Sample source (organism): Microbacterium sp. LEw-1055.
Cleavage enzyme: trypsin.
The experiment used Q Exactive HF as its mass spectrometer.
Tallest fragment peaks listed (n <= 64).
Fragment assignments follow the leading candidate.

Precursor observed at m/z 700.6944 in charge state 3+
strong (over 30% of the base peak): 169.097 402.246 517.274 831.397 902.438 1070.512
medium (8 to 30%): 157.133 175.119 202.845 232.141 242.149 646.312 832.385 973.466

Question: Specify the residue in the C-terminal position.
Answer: The residue is arginine (R).

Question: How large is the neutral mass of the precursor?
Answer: 2099.061 Da, i.e. (m/z − 1.00728) × 3.

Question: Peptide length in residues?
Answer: 21 residues in total.

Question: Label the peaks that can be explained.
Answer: 175.119 is y1 +R, 232.141 is y2 +G, 402.246 is y4 +AV, 517.274 is y5 +D, 646.312 is y6 +E, 831.397 is y8 +GQ, 902.438 is y9 +A, 973.466 is y10 +A, 1070.512 is y11 +P, 242.149 is b3 +LAG, 157.133 is a2, 169.097 is int. AP

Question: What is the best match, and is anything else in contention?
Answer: LAGFLQSELAPAAGQEDAVGR
Reliability: 0.99

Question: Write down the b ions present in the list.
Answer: b3.

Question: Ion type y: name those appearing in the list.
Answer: y1, y2, y4, y5, y6, y8, y9, y10 and y11.

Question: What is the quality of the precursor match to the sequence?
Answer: The calculated m/z equals 700.6955; accordingly, the error equals -1.6 ppm.

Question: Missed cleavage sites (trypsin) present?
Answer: No site was missed.